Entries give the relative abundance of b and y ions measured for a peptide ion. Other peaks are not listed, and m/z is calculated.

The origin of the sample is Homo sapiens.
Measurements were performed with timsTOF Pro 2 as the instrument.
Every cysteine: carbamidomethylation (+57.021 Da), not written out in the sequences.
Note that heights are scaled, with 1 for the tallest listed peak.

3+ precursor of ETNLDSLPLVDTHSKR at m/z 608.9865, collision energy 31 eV
231.098 0.073 b2
264.156 0.067 y4^2
303.214 0.195 y2
314.680 0.275 y5^2
345.140 0.121 b3
372.193 0.144 y6^2
390.246 0.201 y3
421.728 0.271 y7^2
458.225 0.109 b4
478.270 0.355 y8^2
526.796 1.000 y9^2
527.305 0.418 y4
573.251 0.156 b5
583.338 0.313 y10^2
626.854 0.259 y11^2
628.353 0.463 y5
684.367 0.601 y12^2
740.910 0.109 y13^2
743.379 0.412 y6
797.931 0.070 y14^2
842.448 0.271 y7
955.532 0.166 y8
1052.585 0.355 y9
1252.701 0.067 y11
1367.728 0.105 y12

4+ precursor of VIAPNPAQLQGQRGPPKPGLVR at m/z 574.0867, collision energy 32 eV
271.176 1.000 y5^2
284.197 0.264 b3
387.271 0.138 y3
432.277 0.299 y8^2
444.293 0.276 y4
538.838 0.701 y10^2
541.346 0.816 y5
592.345 0.632 b6
602.867 0.437 y11^2
631.378 0.701 y12^2
669.441 0.161 y6
687.386 0.460 b13^2
695.407 0.264 y13^2
751.949 0.644 y14^2
766.493 0.287 y7
815.979 0.494 y15^2
851.497 0.310 y16^2
863.546 0.253 y8
900.024 0.805 y17^2
920.568 0.115 y9
957.045 0.368 y18^2
1005.571 0.264 y19^2
1373.765 0.115 b13

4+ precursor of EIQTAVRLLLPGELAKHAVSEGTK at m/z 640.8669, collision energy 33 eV
243.134 0.141 b2
305.182 0.346 y3
371.193 0.577 b3
414.714 0.795 y8^2
472.240 0.269 b4
521.257 0.820 y5
570.822 0.436 y11^2
620.325 0.346 y6
646.390 0.526 b12^2
663.854 0.667 y13^2
691.362 1.000 y7
712.381 0.782 y14^2
767.454 0.128 b14^2
798.447 0.308 b7
828.421 0.820 y8
911.531 0.603 b8
956.516 0.295 y9
960.057 0.154 y18^2
1024.615 0.256 b9
1027.553 0.295 y10
1137.699 0.359 b10
1326.701 0.282 y13
1423.754 0.295 y14

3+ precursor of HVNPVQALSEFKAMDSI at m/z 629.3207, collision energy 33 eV
237.135 0.143 b2
338.182 0.218 b6^2
351.178 0.150 b3
448.230 0.211 b4
465.201 0.259 y4
536.238 0.156 y5
547.299 1.000 b5
611.814 0.184 b11^2
664.333 0.184 y6
675.357 0.075 b6
746.394 0.653 b7
811.402 0.150 y7
859.478 0.190 b8
940.444 0.156 y8
1027.476 0.735 y9
1075.553 0.136 b10

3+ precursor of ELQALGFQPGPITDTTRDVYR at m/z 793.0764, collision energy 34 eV
243.134 0.301 b2
371.193 0.419 b3
437.251 0.054 y3
442.230 0.656 b4
552.278 0.108 y4
555.314 0.323 b5
612.335 0.129 b6
668.846 0.124 y11^2
697.357 0.290 y12^2
745.884 0.393 y13^2
759.404 0.113 b7
809.913 0.473 y14^2
883.447 0.419 y15^2
887.462 0.317 b8
910.474 0.172 y7
911.958 1.000 y16^2
913.476 0.140 b17^2
968.500 0.306 y17^2
1004.018 0.613 y18^2
1068.048 0.263 y19^2
1490.760 0.124 y13

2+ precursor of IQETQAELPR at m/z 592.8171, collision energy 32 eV
242.150 0.731 b2
272.172 0.495 y2
371.193 0.527 b3
385.256 0.452 y3
514.298 0.677 y4
585.336 1.000 y5
600.299 0.624 b5
671.336 0.409 b6
713.394 0.591 y6
814.442 0.731 y7
943.484 0.785 y8

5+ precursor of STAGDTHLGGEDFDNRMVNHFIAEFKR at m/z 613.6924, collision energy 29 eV
450.282 0.245 y3
455.761 0.453 y7^2
524.290 0.434 y8^2
579.325 0.490 y4
650.362 0.208 y5
696.366 0.189 y11^2
763.446 0.604 y6
774.417 0.566 y12^2
888.952 1.000 y14^2
910.515 0.189 y7

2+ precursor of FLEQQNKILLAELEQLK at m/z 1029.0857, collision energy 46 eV
388.255 0.196 y3
517.298 1.000 y4
518.261 0.510 b4
630.382 0.216 y5
646.320 0.451 b5
759.425 0.235 y6
760.362 0.196 b6
830.462 0.863 y7
888.457 0.980 b7
943.546 0.549 y8
1001.541 0.431 b8
1056.630 0.471 y9
1114.625 0.588 b9
1169.714 0.471 y10

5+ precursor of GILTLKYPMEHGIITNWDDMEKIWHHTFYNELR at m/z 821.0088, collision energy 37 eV
284.197 0.328 b3
288.203 0.336 y2
385.245 0.727 b4
417.246 0.289 y3
471.738 0.203 y7^2
498.329 0.086 b5
531.289 0.078 y4
540.267 0.195 y8^2
608.797 0.367 y9^2
626.424 0.352 b6
694.352 1.000 y5
701.836 0.094 y10^2
758.378 0.180 y11^2
789.487 0.344 b7
822.426 0.320 y12^2
841.420 0.867 y6
886.947 0.219 y13^2
891.485 0.086 b16^2
942.468 0.625 y7
952.467 0.094 y14^2
1009.981 0.086 y15^2
1067.494 0.344 y16^2
1079.527 0.312 y8
1099.551 0.188 b19^2
1146.623 0.086 b10
1216.586 0.094 y9
1217.555 0.188 y18^2
1402.665 0.180 y10
1443.222 0.414 b24^2
1515.749 0.250 y11

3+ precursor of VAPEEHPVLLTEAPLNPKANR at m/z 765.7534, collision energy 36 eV
268.166 0.062 b3
289.162 0.272 y2
293.177 0.185 y5^2
350.198 0.328 y6^2
360.199 0.354 y3
397.208 0.190 b4
406.741 0.195 y7^2
455.267 0.923 y8^2
486.761 0.287 b9^2
488.294 0.056 y4
490.785 0.861 y9^2
526.251 0.333 b5
543.303 0.282 b10^2
555.307 0.051 y10^2
585.347 0.918 y5
593.827 0.179 b11^2
605.831 0.415 y11^2
658.348 0.200 b12^2
662.373 0.205 y12^2
663.310 0.492 b6
693.867 0.179 b13^2
699.390 0.508 y6
718.915 0.210 y13^2
742.393 0.128 b14^2
760.362 0.220 b7
812.474 0.400 y7
816.975 0.379 y15^2
855.957 0.220 b16^2
859.431 0.226 b8
885.505 0.420 y16^2
909.526 1.000 y8
950.026 0.261 y17^2
972.515 0.051 b9
980.564 0.451 y9
1014.547 0.236 y18^2
1061.071 0.405 b20^2
1063.074 0.487 y19^2
1085.599 0.308 b10
1098.592 0.251 y20^2
1109.606 0.282 y10
1186.647 0.174 b11
1210.654 0.431 y11
1315.689 0.190 b12
1323.738 0.072 y12
1386.726 0.302 b13
1632.943 0.108 y15

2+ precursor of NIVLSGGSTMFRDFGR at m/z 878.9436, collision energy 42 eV
228.134 0.824 b2
232.140 0.353 y2
327.203 0.515 b3
379.209 0.882 y3
440.287 0.926 b4
494.236 0.177 y4
527.319 0.382 b5
641.362 1.000 b7
1029.493 0.323 y8
1116.526 0.515 y9
1378.678 0.632 b13
1430.685 0.177 y13
1525.747 0.794 b14

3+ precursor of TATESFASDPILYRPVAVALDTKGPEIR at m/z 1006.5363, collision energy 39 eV
288.203 0.256 y2
403.182 1.000 b4
490.214 0.667 b5
514.298 0.355 y4
571.320 0.778 y5
637.283 0.111 b6
708.320 0.533 b7
795.352 0.467 b8
910.379 0.244 b9
915.489 0.256 y8
1007.432 0.478 b10
1054.615 0.222 y19^2
1099.611 0.244 y10
1112.128 0.289 y20^2
1120.516 0.244 b11
1155.644 0.533 y21^2
1191.163 0.700 y22^2
1224.145 0.111 b23^2
1233.600 0.322 b12
1252.655 0.633 b24^2
1264.697 0.478 y23^2
1308.213 0.567 y24^2
1372.734 0.256 y25^2
1422.245 0.111 b27^2

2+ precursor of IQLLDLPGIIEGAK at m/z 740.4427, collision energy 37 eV
242.150 0.455 b2
275.171 0.576 y3
355.234 1.000 b3
404.214 0.333 y4
468.318 0.167 b4
517.298 0.348 y5
583.345 0.849 b5
696.429 0.151 b6
784.456 0.682 y8
850.503 0.197 b8
897.540 0.576 y9
963.587 0.409 b9
1012.567 0.545 y10
1125.651 0.818 y11
1238.735 0.621 y12

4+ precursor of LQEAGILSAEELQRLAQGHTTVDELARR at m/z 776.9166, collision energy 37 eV
322.696 1.000 y5^2
371.193 0.667 b3
442.230 0.350 b4
499.251 0.733 b5
1111.585 0.600 y19^2